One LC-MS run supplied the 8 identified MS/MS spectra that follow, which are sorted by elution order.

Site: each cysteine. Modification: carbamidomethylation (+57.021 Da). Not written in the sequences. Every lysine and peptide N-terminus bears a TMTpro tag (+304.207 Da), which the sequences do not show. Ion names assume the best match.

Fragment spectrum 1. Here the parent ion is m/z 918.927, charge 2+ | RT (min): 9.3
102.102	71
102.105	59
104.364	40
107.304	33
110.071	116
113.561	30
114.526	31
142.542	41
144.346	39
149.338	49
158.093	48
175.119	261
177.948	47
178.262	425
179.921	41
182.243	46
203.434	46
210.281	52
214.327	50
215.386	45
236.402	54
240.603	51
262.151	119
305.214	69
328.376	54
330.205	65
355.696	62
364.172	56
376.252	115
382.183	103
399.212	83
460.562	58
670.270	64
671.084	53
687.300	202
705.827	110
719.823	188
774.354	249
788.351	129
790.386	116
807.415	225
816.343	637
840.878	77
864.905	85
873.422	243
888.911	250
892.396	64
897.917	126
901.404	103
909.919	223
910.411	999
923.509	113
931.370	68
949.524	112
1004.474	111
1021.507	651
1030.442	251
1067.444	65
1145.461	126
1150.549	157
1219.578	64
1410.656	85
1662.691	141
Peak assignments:
175.119 → y1 +R
262.151 → y2 +S
399.212 → y3 +H
687.300 → y5 +CQ
816.343 → y6 +E
931.370 → y7 +D
1030.442 → y8 +V
1145.461 → y9 +D
376.252 → b1 +A
807.415 → b4 +CRD
1021.507 → b6 +VD
1150.549 → b7 +E
719.823 → b9++ +CQ
788.351 → b10++ +H
158.093 → y1-NH3
382.183 → y3-NH3
670.270 → y5-NH3
790.386 → b4-NH3
1004.474 → b6-NH3
909.919 → p-H2O++
910.411 → p-NH3++
110.071 → imm H
305.214 → intact tag
Peptide call: ACRDVDECQHSR
Confidence: 99%

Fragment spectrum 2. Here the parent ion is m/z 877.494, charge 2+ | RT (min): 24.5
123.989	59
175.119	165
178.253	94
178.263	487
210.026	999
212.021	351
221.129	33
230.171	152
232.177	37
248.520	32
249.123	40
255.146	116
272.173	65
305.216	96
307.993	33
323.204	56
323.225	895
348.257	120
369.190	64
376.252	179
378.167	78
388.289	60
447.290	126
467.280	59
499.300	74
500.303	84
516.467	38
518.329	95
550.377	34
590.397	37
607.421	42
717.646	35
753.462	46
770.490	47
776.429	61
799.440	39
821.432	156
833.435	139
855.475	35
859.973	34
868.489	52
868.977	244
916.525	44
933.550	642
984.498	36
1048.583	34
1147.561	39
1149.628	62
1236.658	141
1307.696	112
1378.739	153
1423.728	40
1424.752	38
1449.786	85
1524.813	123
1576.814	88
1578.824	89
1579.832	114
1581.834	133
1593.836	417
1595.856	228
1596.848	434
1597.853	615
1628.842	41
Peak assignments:
175.119 → y1 +R
607.421 → y2 +K
770.490 → y3 +Y
933.550 → y4 +Y
1048.583 → y5 +D
1149.628 → y6 +T
1236.658 → y7 +S
1307.696 → y8 +A
1378.739 → y9 +A
376.252 → b1 +A
447.290 → b2 +A
518.329 → b3 +A
821.432 → b6 +STD
984.498 → b7 +Y
1147.561 → b8 +Y
590.397 → y2-NH3
753.462 → y3-NH3
916.525 → y4-NH3
348.257 → a1
868.489 → p-H2O++
868.977 → p-NH3++
305.216 → intact tag
Peptide call: AAASTDYYKR
Confidence: 99%

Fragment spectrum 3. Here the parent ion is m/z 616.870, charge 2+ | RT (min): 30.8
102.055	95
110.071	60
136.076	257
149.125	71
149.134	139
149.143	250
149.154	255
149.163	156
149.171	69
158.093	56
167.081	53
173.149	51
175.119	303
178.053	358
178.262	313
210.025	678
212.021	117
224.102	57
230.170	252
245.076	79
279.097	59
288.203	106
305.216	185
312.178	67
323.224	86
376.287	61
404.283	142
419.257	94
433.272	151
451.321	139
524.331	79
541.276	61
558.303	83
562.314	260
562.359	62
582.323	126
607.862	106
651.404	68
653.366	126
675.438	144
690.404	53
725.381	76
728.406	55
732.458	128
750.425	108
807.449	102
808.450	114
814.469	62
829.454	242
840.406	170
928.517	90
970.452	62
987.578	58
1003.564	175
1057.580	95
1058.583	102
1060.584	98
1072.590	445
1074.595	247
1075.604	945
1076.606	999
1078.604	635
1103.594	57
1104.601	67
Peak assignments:
175.119 → y1 +R
558.303 → y6
728.406 → y8 +GI
829.454 → y9 +T
404.283 → b1 +V
675.438 → b4 +TGI
732.458 → b5 +G
987.578 → b8 +PSA
158.093 → y1-NH3
541.276 → y6-NH3
376.287 → a1
607.862 → p-H2O++
305.216 → intact tag
Peptide call: VTGIGPSAAR
Confidence: 90%

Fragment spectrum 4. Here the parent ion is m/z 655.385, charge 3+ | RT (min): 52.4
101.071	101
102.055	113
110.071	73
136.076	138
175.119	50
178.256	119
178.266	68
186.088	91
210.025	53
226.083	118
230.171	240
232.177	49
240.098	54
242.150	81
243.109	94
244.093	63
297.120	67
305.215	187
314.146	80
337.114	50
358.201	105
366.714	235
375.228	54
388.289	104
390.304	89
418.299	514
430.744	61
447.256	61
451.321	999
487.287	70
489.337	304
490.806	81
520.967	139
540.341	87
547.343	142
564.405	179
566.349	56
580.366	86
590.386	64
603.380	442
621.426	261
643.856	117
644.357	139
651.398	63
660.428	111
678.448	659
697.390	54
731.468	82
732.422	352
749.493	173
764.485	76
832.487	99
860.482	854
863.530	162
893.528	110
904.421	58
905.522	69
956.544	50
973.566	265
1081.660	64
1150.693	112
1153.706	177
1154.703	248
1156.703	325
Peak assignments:
451.321 → y1 +K
564.405 → y2 +L
621.426 → y3 +G
678.448 → y4 +G
863.530 → y6 +NA
418.299 → b1 +L
489.337 → b2 +A
603.380 → b3 +N
732.422 → b4 +E
860.482 → b5 +Q
973.566 → b6 +I
956.544 → b6-NH3
390.304 → a1
832.487 → a5
186.088 → int. AN
226.083 → int. NE-H2O
242.150 → int. QI
243.109 → int. QN
244.093 → int. NE
314.146 → int. QNA
101.071 → imm Q
102.055 → imm E
305.215 → intact tag
Peptide call: LANEQIQNAGGLK
Confidence: 99%

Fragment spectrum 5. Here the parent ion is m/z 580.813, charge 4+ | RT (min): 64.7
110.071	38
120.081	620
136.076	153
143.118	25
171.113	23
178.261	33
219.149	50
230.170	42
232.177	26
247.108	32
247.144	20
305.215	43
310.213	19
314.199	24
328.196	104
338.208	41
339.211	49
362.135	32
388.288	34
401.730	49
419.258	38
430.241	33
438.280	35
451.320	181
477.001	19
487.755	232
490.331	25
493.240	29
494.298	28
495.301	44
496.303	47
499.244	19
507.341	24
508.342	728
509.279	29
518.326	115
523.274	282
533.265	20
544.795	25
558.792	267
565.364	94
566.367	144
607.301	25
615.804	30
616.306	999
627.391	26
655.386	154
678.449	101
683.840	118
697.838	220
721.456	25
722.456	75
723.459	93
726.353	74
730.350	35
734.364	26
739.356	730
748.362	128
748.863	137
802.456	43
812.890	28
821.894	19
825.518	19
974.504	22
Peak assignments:
451.320 → y1 +K
508.342 → y2 +G
678.449 → y4 +VA
825.518 → y5 +F
419.258 → b1 +N
518.326 → b2 +V
655.386 → b3 +H
328.196 → b3++
802.456 → b4 +F
401.730 → b4++
430.241 → b5++ +G
974.504 → b6 +D
487.755 → b6++
523.274 → b7++ +A
558.792 → b8++ +A
616.306 → b9++ +D
697.838 → b10++ +Y
748.362 → b11++ +T
821.894 → b12++ +F
607.301 → b9-H2O++
739.356 → b11-H2O++
812.890 → b12-H2O++
490.331 → a2
627.391 → a3
143.118 → int. VA-CO
171.113 → int. VA
219.149 → int. FV-CO
247.144 → int. FV
110.071 → imm H
120.081 → imm F
136.076 → imm Y
305.215 → intact tag
748.863 → b11++ isotope
Peptide call: NVHFGDAADYTFVAGK
Confidence: 99%

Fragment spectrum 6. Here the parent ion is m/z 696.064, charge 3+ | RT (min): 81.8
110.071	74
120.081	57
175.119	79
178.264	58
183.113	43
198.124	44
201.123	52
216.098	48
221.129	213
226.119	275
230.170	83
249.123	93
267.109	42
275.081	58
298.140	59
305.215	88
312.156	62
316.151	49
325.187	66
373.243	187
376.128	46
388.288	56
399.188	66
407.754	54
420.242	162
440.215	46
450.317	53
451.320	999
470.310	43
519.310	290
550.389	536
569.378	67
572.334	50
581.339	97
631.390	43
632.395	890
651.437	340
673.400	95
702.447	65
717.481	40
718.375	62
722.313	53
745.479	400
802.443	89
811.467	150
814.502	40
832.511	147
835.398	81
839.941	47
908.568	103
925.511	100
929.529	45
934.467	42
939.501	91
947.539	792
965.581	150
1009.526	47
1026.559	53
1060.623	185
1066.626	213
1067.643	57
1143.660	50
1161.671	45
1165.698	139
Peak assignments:
451.320 → y1 +K
550.389 → y2 +V
651.437 → y3 +T
811.467 → y4 +C
925.511 → y5 +N
1026.559 → y6 +T
420.242 → b1 +D
519.310 → b2 +V
632.395 → b3 +L
745.479 → b4 +L
832.511 → b5 +S
947.539 → b6 +D
1060.623 → b7 +L
1161.671 → b8 +T
1009.526 → y6-NH3
814.502 → b5-H2O
929.529 → b6-H2O
1143.660 → b8-H2O
717.481 → a4
183.113 → int. LS-H2O
201.123 → int. LS
216.098 → int. TN
275.081 → int. NC
298.140 → int. LSD-H2O
316.151 → int. LSD
376.128 → int. TNC
305.215 → intact tag
Peptide call: DVLLSDLTNCTVK
Confidence: 99%

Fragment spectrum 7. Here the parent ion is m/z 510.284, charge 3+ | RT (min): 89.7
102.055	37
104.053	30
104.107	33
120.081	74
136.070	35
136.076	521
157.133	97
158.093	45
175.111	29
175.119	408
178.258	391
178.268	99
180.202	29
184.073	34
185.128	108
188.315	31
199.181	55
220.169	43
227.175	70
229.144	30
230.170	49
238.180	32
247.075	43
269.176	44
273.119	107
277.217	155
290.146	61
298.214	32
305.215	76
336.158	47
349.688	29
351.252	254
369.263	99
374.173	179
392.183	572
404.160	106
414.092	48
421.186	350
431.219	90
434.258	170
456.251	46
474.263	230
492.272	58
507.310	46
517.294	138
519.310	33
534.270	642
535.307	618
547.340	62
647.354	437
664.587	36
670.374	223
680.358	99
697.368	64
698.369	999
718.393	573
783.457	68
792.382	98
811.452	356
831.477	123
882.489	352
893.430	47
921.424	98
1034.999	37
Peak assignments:
175.119 → y1 +R
290.146 → y2 +D
421.186 → y3 +M
534.270 → y4 +L
647.354 → y5 +I
718.393 → y6 +A
831.477 → y7 +L
434.258 → b1 +E
535.307 → b2 +T
698.369 → b3 +Y
811.452 → b4 +L
882.489 → b5 +A
158.093 → y1-NH3
273.119 → y2-NH3
404.160 → y3-NH3
517.294 → b2-H2O
680.358 → b3-H2O
507.310 → a2
670.374 → a3
783.457 → a4
157.133 → int. LA-CO
185.128 → int. LA
199.181 → int. IL-CO
227.175 → int. IL
247.075 → int. MD
298.214 → int. LAI
102.055 → imm E
104.053 → imm M
136.076 → imm Y
305.215 → intact tag
Peptide call: ETYLAILMDR
Confidence: 99%

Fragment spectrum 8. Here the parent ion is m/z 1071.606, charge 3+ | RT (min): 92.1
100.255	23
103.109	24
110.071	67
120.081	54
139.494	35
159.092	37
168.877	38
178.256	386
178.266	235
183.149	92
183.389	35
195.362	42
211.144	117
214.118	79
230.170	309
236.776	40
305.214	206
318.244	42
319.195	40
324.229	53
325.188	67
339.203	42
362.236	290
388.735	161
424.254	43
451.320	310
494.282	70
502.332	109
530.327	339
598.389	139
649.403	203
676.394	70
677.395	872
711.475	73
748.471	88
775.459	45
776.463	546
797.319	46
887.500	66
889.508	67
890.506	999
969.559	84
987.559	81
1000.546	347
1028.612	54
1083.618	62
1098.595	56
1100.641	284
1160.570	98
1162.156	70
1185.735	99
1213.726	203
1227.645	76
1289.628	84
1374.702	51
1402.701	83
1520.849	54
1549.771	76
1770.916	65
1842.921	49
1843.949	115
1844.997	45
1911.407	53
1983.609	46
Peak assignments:
451.320 → y1 +K
598.389 → y2 +F
711.475 → y3 +L
969.559 → y5 +EE
1098.595 → y6 +E
1227.645 → y7 +E
887.500 → y9++ +NK
1000.546 → y11++ +PE
1162.156 → y14++ +PLI
362.236 → b1 +G
530.327 → b3 +PA
677.395 → b4 +F
776.463 → b5 +V
890.506 → b6 +N
987.559 → b7 +P
1100.641 → b8 +L
1213.726 → b9 +I
1083.618 → b8-NH3
502.332 → a3
649.403 → a4
748.471 → a5
1185.735 → a9
183.149 → int. PL-CO
211.144 → int. PL
214.118 → int. VN
324.229 → int. PLI
325.188 → int. NPL
424.254 → int. VNPL
676.394 → int. ENK
120.081 → imm F
305.214 → intact tag
Peptide call: GPAFVNPLIPENKEEEELFK
Confidence: 99%

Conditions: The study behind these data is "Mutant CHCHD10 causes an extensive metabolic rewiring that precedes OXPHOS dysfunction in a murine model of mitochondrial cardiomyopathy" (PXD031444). Taxon: Mus musculus. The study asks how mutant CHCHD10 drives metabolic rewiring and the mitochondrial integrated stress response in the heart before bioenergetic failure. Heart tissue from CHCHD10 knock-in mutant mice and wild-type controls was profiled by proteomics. The sample: material: heart. Digested with trypsin. For these measurements the instrument was Orbitrap Fusion Lumos and fragmentation was done by HCD.